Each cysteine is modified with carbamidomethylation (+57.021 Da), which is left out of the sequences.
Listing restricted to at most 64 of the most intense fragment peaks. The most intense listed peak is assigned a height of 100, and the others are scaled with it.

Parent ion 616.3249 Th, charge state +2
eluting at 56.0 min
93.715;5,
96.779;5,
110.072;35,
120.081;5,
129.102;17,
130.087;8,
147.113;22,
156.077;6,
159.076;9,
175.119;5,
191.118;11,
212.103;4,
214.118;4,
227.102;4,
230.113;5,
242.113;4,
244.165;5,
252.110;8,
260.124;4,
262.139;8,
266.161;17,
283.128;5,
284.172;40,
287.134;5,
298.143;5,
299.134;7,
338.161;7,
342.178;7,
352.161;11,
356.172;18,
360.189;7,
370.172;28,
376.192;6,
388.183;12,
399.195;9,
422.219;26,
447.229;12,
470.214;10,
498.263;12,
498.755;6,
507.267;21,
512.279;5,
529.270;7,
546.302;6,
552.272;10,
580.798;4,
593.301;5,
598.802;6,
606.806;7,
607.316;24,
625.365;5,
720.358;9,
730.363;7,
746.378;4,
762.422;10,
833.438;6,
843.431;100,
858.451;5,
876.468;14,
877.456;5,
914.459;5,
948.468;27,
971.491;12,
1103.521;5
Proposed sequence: AFHNHLLDHK (probable, 90%)
Formula: C56H82N18O14; Monoisotopic mass: 1230.6258 Da; Matched intensity: 48%; Backbone bonds with an ion: 9 of 9; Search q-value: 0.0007; Precursor neutral mass: 1230.635 Da; Order not fixed by the main ion series: none
What each peak is:
- imm H, 110.072
- imm F, 120.081
- y1-18, 129.102
- y1-17, 130.087
- y1, 147.113
- a2, 191.118
- HN internal, 252.110
- y2-18, 266.161
- y2, 284.172
- b3-18, 338.161
- b3, 356.172
- y3, 399.195
- b4, 470.214
- y8-18^2+, 498.263
- y8-17^2+, 498.755
- y8^2+, 507.267
- y4, 512.279
- y9^2+, 580.798
- precursor-18^2+, 607.316
- y5, 625.365
- b6, 720.358
- y6, 762.422
- b7, 833.438
- y7-18, 858.451
- y7, 876.468
- b8, 948.468

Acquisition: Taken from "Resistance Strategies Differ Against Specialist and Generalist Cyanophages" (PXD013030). Conditions of this sample: organism: Synechococcus; treatment: cyanophage infection. The enzyme used for digestion was trypsin. Run on Q Exactive, fragmented with HCD.